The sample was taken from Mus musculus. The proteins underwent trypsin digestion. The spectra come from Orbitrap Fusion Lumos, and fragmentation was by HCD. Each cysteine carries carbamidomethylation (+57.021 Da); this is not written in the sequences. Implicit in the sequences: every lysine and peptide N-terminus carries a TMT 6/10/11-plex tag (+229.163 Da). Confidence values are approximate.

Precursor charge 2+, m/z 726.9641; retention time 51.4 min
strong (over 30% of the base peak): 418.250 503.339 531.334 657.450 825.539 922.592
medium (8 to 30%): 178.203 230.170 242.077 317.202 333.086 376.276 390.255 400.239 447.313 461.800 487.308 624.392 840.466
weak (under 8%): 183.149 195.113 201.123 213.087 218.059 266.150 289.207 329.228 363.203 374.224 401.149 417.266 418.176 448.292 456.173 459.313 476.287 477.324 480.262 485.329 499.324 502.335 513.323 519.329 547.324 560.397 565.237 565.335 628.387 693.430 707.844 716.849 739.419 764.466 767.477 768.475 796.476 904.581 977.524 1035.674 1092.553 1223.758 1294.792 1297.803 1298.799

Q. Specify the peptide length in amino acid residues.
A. A total of 10 residues.

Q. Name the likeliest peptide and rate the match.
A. STIPPAPLAK
Match confidence: 99%
Other possibilities: none

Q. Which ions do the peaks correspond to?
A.
922.592 → y(7)
418.250 → b(2)
657.450 → y(4)
531.334 → b(3)
825.539 → y(6)
503.339 → a(3)
230.170 → tag ion
376.276 → y(1)
461.800 → y(7)^2+
447.313 → y(2)
390.255 → a(2)
317.202 → b(1)
400.239 → b(2)-H2O
513.323 → b(3)-H2O
266.150 → int(PPA)
547.324 → int(PPAPLA)
796.476 → b(6)
289.207 → a(1)
476.287 → int(PPAPL)
560.397 → y(3)
628.387 → b(4)
1035.674 → y(8)
195.113 → int(PP)
363.203 → int(PPAP)